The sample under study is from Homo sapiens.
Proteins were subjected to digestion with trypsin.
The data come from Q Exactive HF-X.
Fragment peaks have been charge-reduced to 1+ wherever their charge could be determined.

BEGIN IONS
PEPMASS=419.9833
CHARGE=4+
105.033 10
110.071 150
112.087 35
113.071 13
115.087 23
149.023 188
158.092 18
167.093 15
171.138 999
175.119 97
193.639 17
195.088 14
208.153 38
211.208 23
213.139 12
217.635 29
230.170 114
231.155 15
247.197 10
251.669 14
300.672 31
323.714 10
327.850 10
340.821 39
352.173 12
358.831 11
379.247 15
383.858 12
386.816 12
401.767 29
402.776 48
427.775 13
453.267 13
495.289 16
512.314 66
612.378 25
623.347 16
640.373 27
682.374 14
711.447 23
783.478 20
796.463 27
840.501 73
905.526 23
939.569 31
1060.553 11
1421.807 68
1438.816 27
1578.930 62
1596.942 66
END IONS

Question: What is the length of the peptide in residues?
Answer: Peptide length = 10 residues.

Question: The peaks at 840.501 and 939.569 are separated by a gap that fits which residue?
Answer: The gap amounts to 99.068; the matching residue is valine (V) at residue mass 99.068.

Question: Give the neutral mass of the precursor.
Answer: 1675.904 Da; that is (m/z − 1.00728) times 4.

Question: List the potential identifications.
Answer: [TMT6plex]-RGS[Phospho]QVGHK[TMT6plex]NR (near certain, 99%)

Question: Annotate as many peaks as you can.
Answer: 175.119 [y1+], 323.714 [y3++], 783.478 [y4+], 840.501 [y5+], 939.569 [y6+], 193.639 [b1++], 158.092 [y1-NH3+], 512.314 [b3-H3PO4+], 640.373 [b4-H3PO4+], 796.463 [b6-H3PO4+], 110.071 [imm H], 112.087 [imm R-NH3], 230.170 [whole tag]

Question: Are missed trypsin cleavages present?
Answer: 2, namely after R1 and K8.

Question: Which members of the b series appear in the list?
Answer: b1.

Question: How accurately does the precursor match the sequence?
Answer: The theoretical m/z is 419.9832, which gives an error of +0.2 ppm.

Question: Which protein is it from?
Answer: RRP12-like protein (RRP12, Q5JTH9), residues 1282 to 1291.